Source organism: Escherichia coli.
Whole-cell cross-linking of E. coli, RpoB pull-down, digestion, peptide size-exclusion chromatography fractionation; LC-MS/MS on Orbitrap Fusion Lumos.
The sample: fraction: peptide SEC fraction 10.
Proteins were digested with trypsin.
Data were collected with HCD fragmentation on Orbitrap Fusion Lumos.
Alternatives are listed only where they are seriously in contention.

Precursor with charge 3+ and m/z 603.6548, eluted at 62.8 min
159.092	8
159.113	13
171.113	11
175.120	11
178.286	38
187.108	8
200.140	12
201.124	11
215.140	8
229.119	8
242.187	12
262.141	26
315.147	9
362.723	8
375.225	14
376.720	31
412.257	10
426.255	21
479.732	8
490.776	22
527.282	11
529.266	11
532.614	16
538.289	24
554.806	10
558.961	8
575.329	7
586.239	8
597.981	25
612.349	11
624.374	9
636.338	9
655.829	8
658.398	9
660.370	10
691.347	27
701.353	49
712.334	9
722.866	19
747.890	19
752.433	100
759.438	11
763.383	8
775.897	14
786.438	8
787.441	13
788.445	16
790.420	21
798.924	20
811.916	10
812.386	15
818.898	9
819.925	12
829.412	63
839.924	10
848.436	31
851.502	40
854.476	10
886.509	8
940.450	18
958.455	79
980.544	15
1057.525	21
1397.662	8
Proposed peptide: LGIKPDQVEQYYIDK
Reliability: almost certain, 99%
Modifications: none
Molecular formula: C83H129N19O26
Monoisotopic mass: 1807.9356 Da
Backbone bonds with an ion: 12 of 14
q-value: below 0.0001
Source protein: Sorbitol-6-phosphate 2-dehydrogenase (srlD, P05707)
Location: 204-218
Explained peaks: {"171.11": "b2", "201.12": "int. VE-CO", "229.12": "int. VE", "242.19": "int. IK", "262.14": "y2", "375.23": "y3", "376.72": "b7++", "426.26": "b8++", "479.73": "y7++", "490.78": "b9++", "529.27": "y8++", "538.29": "y4", "554.81": "b10++", "597.98": "parent-NH3+++", "624.37": "b6", "636.34": "b11++", "701.35": "y5", "752.43": "b7", "763.38": "y12++", "812.39": "y6-NH3", "819.93": "y13++", "829.41": "y6", "839.92": "y14-NH3++", "848.44": "y14++", "851.50": "b8", "940.45": "y7-H2O", "958.46": "y7", "980.54": "b9", "1057.53": "y8", "1397.66": "y11"}